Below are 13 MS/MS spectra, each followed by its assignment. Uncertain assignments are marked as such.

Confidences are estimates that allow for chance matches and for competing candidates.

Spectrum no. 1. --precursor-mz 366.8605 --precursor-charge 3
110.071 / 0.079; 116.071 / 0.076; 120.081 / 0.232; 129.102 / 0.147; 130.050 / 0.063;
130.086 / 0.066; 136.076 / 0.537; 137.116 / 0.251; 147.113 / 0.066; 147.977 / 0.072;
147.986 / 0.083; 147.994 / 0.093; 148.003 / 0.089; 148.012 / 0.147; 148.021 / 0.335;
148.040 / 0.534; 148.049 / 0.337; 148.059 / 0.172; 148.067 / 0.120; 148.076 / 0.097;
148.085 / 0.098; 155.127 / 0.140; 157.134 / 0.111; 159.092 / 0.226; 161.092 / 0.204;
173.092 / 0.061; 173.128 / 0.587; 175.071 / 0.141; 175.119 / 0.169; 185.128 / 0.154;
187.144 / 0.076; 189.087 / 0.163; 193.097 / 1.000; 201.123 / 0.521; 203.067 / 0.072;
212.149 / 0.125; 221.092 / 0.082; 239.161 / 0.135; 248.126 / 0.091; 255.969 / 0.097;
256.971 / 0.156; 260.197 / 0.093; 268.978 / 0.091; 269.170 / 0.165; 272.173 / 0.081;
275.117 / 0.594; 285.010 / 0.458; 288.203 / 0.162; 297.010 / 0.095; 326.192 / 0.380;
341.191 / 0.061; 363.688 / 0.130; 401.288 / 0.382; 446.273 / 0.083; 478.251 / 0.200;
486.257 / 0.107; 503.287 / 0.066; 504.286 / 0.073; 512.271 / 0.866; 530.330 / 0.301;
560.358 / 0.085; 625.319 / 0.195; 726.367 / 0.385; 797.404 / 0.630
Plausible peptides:
  TSLATFHEGK(+8.01) 99%
Calculated monoisotopic mass: 1097.5597 Da
Bond coverage: 8 of 9
Order not shown by the fragments: T1-S2
Ions assigned:
* 110.071 = imm. H
* 120.081 = imm. F
* 137.116 = y1-H2O
* 155.127 = y1
* 161.092 = a2
* 189.087 = b2
* 212.149 = y2
* 341.191 = y3
* 363.688 = y6^2
* 478.251 = y4
* 625.319 = y5
* 726.367 = y6
* 797.404 = y7

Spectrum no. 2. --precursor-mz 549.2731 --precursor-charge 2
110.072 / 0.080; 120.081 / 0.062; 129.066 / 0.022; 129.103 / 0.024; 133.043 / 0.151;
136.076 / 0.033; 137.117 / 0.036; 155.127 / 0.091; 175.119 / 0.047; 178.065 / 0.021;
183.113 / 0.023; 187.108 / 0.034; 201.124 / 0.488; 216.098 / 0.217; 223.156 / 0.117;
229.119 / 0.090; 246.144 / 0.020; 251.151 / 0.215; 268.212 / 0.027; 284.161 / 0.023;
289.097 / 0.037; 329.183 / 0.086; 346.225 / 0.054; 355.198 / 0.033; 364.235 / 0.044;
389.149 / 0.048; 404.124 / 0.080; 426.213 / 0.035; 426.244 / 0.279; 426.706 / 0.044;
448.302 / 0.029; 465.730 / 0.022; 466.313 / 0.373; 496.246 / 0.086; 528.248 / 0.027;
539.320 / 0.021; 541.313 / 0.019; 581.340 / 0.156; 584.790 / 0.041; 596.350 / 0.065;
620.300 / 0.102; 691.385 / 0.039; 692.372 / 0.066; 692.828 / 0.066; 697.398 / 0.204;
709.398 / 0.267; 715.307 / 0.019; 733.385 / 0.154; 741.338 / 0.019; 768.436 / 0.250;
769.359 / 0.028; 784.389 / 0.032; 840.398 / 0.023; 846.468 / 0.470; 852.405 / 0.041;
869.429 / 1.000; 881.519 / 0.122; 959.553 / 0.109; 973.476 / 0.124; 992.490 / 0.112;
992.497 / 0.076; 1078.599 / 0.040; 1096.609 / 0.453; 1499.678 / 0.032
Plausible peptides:
  DLC(+57.02)QDPTIK(+8.01) 99%
Calculated monoisotopic mass: 1096.5314 Da
Bond coverage: 6 of 8
Order not shown by the fragments: D1-L2, P6-T7
Ions assigned:
* 133.043 = imm. C(cam)
* 137.117 = y1-H2O
* 155.127 = y1
* 201.124 = a2
* 229.119 = b2
* 268.212 = y2
* 389.149 = b3
* 404.124 = internal C(+57.02)QD
* 426.213 = y7-H2O^2
* 426.706 = y7-NH3^2
* 448.302 = y4-H2O
* 466.313 = y4
* 581.340 = y5
* 691.385 = y6-H2O
* 692.372 = y6-NH3
* 709.398 = y6
* 852.405 = y7-NH3
* 869.429 = y7

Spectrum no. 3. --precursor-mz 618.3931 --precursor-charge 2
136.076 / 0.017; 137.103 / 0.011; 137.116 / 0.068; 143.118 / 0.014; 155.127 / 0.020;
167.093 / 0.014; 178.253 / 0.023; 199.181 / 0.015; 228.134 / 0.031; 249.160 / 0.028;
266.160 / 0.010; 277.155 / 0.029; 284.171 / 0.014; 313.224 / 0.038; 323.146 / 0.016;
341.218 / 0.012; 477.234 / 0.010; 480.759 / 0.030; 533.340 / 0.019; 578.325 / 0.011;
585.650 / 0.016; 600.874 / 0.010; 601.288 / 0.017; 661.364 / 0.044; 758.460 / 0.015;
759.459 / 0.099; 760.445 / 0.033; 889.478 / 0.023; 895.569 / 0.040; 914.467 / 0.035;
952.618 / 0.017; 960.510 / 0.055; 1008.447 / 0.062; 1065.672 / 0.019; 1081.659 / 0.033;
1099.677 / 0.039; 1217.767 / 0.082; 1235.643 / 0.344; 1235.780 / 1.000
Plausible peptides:
  GLGLK(+8.01)PEK(+8.01)LEK(+8.01) 90%
Calculated monoisotopic mass: 1234.7711 Da
Bond coverage: 6 of 10
Order not shown by the fragments: G1-L2, P6-L9
Ions assigned:
* 137.116 = y1-H2O
* 143.118 = a2
* 155.127 = y1
* 228.134 = b3
* 266.160 = y2-H2O
* 284.171 = y2
* 313.224 = a4
* 341.218 = b4
* 533.340 = y9^2
* 759.459 = y6
* 895.569 = y7
* 952.618 = b9
* 1065.672 = y9
* 1081.659 = b10
* 1235.780 = precursor

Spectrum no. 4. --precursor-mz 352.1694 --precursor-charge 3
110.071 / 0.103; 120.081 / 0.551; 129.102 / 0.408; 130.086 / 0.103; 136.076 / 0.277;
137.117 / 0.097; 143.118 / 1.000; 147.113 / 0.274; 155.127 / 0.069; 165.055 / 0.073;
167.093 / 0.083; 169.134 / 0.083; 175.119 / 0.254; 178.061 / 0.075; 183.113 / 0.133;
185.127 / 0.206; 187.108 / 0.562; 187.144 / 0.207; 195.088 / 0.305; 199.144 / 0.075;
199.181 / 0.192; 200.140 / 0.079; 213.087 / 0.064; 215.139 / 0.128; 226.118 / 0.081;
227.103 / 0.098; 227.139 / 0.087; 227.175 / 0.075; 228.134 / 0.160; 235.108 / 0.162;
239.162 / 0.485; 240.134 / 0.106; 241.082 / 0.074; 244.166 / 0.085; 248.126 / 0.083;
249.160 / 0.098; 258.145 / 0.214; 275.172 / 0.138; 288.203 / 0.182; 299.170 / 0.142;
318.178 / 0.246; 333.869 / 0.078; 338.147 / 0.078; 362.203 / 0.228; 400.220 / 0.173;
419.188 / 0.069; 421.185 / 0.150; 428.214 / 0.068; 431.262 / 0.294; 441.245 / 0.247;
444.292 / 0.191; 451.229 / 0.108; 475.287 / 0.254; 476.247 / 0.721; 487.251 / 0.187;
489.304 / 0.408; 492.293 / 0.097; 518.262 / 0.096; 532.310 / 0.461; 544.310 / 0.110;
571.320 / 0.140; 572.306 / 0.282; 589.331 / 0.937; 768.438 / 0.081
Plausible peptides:
  GHPEFSTNR(+10.01) 90%
Calculated monoisotopic mass: 1053.4867 Da
Bond coverage: 6 of 8
Order not shown by the fragments: G1-H2, P3-E4
Ions assigned:
* 110.071 = imm. H
* 120.081 = imm. F
* 167.093 = a2
* 185.127 = y1
* 195.088 = b2
* 299.170 = y2
* 400.220 = y3
* 421.185 = b4
* 487.251 = y4

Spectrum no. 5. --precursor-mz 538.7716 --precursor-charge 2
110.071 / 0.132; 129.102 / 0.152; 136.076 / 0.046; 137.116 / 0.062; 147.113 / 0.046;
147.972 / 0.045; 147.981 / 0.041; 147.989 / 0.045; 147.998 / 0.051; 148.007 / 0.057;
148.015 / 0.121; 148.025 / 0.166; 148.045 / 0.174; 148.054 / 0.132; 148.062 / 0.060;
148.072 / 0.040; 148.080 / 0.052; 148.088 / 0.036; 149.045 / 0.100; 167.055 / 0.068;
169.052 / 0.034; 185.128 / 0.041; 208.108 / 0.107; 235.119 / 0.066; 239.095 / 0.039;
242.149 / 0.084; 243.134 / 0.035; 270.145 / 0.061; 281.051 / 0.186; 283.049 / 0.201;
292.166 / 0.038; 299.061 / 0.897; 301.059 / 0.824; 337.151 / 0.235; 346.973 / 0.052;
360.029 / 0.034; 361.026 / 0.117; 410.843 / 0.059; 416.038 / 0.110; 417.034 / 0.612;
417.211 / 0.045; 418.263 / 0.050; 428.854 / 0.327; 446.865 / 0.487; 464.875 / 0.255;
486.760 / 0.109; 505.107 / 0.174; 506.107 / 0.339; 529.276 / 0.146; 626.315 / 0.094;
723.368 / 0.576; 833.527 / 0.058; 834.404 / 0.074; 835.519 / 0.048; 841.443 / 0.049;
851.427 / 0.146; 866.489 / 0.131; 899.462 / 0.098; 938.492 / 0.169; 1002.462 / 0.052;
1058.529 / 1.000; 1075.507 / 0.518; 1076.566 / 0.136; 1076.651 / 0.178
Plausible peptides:
  QPQPSPAEGR(+10.01) 90%
Calculated monoisotopic mass: 1075.5286 Da
Bond coverage: 6 of 9
Order not shown by the fragments: Q1-P2, P6-E8
Ions assigned:
* 185.128 = y1
* 208.108 = b2-H2O
* 242.149 = y2
* 270.145 = y5^2
* 337.151 = b3-NH3
* 417.211 = y8-H2O^2
* 626.315 = y6
* 723.368 = y7
* 834.404 = y8-NH3
* 851.427 = y8

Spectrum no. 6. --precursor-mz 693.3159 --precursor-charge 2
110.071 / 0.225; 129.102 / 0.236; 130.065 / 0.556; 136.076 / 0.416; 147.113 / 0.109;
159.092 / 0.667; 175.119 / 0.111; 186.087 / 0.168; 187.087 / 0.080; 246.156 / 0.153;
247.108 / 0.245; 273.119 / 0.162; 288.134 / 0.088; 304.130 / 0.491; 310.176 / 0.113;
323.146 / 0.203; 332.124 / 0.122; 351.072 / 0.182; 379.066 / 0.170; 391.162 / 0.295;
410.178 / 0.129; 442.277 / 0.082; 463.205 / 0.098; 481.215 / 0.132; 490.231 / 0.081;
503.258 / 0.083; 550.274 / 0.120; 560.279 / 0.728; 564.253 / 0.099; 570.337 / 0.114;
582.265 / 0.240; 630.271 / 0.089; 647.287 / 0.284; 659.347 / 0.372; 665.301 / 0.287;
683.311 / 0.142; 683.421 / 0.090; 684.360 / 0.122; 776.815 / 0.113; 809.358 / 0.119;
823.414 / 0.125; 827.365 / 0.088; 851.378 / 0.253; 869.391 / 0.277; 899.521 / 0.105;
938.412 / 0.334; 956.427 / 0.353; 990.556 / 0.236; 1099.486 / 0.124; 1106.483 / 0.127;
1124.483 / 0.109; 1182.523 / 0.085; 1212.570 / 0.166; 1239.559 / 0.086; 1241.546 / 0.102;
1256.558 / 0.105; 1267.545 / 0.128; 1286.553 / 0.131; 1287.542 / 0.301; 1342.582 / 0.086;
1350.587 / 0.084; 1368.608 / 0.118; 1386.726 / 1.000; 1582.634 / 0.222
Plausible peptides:
  VYLC(+57.02)GQDEEHK(+8.01) 30%
Ions assigned:
* 110.071 = imm. H
* 136.076 = imm. Y
* 550.274 = y4
* 647.287 = y5-H2O
* 665.301 = y5
* 1106.483 = y9-NH3
* 1286.553 = y10

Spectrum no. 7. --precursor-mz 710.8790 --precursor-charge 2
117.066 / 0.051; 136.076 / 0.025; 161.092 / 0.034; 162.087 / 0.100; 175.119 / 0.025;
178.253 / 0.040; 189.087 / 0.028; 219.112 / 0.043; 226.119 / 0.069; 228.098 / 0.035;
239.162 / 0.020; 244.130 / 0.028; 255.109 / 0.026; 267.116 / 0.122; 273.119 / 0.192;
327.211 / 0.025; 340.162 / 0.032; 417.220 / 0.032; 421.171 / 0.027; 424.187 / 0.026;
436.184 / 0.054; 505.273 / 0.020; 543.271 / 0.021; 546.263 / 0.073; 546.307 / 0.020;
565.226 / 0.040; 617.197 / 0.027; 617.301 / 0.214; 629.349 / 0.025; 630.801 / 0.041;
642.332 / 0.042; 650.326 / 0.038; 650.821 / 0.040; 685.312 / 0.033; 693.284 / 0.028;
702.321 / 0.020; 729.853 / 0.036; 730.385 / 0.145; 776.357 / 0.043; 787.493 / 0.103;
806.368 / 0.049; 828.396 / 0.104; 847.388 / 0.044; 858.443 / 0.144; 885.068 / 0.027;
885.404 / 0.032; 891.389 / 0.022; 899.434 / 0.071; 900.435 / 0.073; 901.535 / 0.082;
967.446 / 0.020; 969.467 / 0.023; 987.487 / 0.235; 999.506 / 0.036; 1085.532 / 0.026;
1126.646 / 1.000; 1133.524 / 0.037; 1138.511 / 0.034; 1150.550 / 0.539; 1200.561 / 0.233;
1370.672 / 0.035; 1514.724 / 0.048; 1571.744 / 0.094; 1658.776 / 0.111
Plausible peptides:
  YMPQNPHIIATK(+8.01) 30%
Ions assigned:
* 136.076 = imm. Y
* 267.116 = a2
* 327.211 = y3
* 340.162 = internal PQN
* 629.349 = y11^2
* 787.493 = y7
* 901.535 = y8
* 1126.646 = y10

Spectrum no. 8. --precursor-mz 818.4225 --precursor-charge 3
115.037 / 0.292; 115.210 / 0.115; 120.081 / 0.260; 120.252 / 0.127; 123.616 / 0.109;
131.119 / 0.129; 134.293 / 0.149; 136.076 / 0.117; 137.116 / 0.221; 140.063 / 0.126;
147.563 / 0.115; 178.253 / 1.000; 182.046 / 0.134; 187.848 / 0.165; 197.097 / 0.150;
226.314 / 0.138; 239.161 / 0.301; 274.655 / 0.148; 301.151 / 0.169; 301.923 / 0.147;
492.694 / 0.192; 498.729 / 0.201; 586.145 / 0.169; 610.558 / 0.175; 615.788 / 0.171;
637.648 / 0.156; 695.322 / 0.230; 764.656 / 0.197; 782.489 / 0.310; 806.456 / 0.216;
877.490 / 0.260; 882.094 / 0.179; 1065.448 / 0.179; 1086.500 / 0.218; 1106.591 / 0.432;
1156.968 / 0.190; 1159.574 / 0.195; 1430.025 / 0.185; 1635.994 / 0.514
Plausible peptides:
  K(+8.01)NFESLSEAFSVASAAAVLSHNR(+10.01) 60%
Ions assigned:
* 120.081 = imm. F
* 615.788 = b11-H2O^2
* 806.456 = y7
* 877.490 = y8
* 1106.591 = y11

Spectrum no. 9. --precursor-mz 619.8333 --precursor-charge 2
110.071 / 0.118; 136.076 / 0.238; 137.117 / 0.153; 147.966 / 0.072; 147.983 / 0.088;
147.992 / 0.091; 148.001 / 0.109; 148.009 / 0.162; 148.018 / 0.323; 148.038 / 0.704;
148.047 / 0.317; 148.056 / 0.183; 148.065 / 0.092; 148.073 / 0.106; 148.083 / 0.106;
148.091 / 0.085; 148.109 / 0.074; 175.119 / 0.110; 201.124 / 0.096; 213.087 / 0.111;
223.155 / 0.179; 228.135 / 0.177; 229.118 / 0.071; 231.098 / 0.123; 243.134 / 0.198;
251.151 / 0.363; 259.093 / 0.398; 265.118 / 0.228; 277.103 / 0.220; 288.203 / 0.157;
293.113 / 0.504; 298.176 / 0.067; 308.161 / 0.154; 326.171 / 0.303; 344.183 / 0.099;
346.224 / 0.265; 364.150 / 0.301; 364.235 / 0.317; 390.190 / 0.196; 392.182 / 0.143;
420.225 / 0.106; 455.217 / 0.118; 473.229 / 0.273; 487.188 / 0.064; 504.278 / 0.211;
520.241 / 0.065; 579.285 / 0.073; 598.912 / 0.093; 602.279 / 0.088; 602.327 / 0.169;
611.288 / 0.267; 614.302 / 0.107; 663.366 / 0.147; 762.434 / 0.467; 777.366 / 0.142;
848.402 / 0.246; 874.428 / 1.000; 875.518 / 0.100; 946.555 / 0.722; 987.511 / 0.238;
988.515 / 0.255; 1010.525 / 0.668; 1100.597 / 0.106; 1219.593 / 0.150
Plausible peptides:
  YEAIVEENK(+8.01)K(+8.01) 60%
Ions assigned:
* 136.076 = imm. Y
* 137.117 = y1-H2O
* 265.118 = a2
* 293.113 = b2
* 364.150 = b3
* 663.366 = y5
* 762.434 = y6
* 875.518 = y7
* 946.555 = y8

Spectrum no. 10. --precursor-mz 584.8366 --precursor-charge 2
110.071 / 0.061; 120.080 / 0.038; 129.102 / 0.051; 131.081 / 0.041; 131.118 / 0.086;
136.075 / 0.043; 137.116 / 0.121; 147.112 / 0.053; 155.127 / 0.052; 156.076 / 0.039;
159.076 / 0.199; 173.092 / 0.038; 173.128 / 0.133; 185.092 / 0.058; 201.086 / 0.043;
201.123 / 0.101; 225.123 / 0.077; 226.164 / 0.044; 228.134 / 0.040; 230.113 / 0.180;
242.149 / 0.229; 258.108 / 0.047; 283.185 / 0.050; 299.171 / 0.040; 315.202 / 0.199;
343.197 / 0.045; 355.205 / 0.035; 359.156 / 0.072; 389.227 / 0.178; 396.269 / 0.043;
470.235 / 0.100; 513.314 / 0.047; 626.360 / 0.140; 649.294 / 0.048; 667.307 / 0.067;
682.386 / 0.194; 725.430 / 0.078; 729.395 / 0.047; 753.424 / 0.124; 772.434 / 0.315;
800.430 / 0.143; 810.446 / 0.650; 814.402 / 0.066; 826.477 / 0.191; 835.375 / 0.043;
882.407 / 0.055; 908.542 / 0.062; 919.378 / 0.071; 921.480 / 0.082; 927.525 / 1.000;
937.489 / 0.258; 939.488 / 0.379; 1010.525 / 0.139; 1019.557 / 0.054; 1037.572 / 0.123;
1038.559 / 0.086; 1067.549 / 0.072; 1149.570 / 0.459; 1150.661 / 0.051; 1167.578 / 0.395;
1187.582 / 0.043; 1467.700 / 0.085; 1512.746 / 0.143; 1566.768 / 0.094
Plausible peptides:
  IQTTVTELQK(+8.01) 99%
Calculated monoisotopic mass: 1167.6591 Da
Bond coverage: 7 of 9
Order not shown by the fragments: I1-Q2, T6-E7
Ions assigned:
* 137.116 = y1-H2O
* 155.127 = y1
* 225.123 = b2-NH3
* 242.149 = b2
* 283.185 = y2
* 315.202 = a3
* 343.197 = b3
* 396.269 = y3
* 626.360 = y5
* 725.430 = y6
* 826.477 = y7
* 927.525 = y8
* 1037.572 = y9-H2O
* 1038.559 = y9-NH3

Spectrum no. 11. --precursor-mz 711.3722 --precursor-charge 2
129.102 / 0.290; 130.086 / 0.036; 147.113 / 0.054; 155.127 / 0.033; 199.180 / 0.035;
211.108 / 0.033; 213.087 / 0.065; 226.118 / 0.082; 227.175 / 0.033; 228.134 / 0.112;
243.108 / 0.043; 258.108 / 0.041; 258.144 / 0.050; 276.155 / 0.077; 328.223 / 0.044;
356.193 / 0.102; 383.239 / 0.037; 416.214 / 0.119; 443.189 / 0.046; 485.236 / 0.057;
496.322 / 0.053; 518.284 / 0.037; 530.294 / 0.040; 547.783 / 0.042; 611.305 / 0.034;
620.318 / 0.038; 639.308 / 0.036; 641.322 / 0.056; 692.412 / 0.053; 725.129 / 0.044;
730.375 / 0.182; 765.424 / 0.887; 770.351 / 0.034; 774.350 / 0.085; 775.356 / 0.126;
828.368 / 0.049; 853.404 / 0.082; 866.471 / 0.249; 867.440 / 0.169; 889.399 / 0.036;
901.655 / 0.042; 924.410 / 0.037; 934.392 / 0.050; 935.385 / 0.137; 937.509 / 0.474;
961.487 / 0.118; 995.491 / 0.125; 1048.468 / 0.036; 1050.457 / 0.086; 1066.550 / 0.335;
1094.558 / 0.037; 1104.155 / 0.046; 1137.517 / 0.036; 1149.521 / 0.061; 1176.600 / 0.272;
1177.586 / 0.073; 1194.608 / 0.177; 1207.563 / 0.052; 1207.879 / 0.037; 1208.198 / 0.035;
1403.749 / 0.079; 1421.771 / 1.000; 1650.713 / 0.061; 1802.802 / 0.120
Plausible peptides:
  INQEATPGDIVEK(+8.01) 99%
Calculated monoisotopic mass: 1420.7289 Da
Bond coverage: 8 of 12
Order not shown by the fragments: I1-N2, P7-D9, V11-E12
Ions assigned:
* 155.127 = y1
* 211.108 = b2-NH3
* 228.134 = b2
* 243.108 = internal NQ
* 258.108 = internal QE
* 356.193 = b3
* 383.239 = y3
* 443.189 = internal NQEA
* 485.236 = b4
* 496.322 = y4
* 611.305 = internal PGDIVE
* 639.308 = b6-H2O
* 765.424 = y7
* 866.471 = y8
* 937.509 = y9
* 1066.550 = y10
* 1176.600 = y11-H2O
* 1177.586 = y11-NH3
* 1194.608 = y11

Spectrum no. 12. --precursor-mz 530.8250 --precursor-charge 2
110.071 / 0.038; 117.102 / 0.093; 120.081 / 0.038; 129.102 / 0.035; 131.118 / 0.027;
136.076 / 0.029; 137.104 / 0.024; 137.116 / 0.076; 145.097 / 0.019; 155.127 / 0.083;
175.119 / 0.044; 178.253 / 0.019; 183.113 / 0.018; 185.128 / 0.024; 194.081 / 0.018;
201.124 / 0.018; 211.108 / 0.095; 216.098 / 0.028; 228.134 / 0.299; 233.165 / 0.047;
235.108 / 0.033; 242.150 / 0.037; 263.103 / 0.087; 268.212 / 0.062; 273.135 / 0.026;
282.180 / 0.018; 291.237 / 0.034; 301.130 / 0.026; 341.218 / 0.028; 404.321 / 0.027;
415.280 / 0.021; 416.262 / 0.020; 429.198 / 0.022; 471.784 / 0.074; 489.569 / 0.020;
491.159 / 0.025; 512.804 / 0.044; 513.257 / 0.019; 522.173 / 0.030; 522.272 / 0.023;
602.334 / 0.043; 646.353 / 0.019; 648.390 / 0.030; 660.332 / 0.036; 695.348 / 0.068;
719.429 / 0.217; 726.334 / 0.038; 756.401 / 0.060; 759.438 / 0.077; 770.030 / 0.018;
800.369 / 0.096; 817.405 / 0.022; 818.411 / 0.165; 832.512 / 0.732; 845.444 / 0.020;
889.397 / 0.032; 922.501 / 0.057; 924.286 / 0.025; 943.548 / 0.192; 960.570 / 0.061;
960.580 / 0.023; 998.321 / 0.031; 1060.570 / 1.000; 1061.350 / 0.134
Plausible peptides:
  VQLPKRYR selected as M+1 95%
Calculated monoisotopic mass: 1058.6349 Da
Bond coverage: 4 of 7
Order not shown by the fragments: P4-Y7
Ions assigned:
* 136.076 = imm. Y
* 175.119 = y1
* 211.108 = b2-NH3
* 228.134 = b2
* 341.218 = b3
* 719.429 = y5
* 832.512 = y6
* 943.548 = y7-NH3
* 960.570 = y7

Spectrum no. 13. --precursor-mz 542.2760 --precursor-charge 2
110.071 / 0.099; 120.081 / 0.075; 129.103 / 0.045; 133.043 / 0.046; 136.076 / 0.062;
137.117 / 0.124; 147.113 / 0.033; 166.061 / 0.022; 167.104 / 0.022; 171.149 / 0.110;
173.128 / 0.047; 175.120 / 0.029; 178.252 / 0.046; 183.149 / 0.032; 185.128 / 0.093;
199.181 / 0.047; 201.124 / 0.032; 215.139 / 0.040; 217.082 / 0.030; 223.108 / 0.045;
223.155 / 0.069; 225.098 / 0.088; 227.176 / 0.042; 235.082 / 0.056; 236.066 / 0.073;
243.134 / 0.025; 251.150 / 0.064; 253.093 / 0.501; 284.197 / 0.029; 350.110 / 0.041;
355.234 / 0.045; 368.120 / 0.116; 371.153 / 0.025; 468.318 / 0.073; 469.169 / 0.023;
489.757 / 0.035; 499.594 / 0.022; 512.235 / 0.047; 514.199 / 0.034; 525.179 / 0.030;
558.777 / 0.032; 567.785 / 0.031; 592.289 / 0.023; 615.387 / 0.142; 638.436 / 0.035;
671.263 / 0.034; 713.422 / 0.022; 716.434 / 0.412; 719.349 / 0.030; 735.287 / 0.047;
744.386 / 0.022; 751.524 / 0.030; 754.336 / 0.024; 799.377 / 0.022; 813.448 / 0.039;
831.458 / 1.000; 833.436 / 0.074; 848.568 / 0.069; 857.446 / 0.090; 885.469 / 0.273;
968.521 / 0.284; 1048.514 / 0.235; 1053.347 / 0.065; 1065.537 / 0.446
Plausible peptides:
  DHDTFLAVR(+10.01) 99%
Calculated monoisotopic mass: 1082.5384 Da
Bond coverage: 8 of 8
Order not shown by the fragments: none
Ions assigned:
* 110.071 = imm. H
* 120.081 = imm. F
* 185.128 = y1
* 217.082 = internal DT
* 225.098 = a2
* 235.082 = b2-H2O
* 253.093 = b2
* 284.197 = y2
* 350.110 = b3-H2O
* 355.234 = y3
* 368.120 = b3
* 468.318 = y4
* 469.169 = b4
* 615.387 = y5
* 716.434 = y6
* 813.448 = y7-H2O
* 831.458 = y7
* 968.521 = y8

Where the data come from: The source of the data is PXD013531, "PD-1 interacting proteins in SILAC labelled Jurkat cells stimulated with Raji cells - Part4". The sample derives from Homo sapiens. Jurkat-PD-1-OST cells mixed with SILAC heavy (Lys8/Arg10) Raji cells plus SEE, lysed in n-dodecyl-β-maltoside, Strep-Tactin affinity purification, trypsin digestion; Orbitrap Fusion Lumos HCD data-dependent acquisition. Peptides were produced with trypsin as the protease. Measured on Orbitrap Fusion Lumos. These are deconvoluted peaks, so an ion of higher charge, the precursor included, can appear at its 1+ m/z.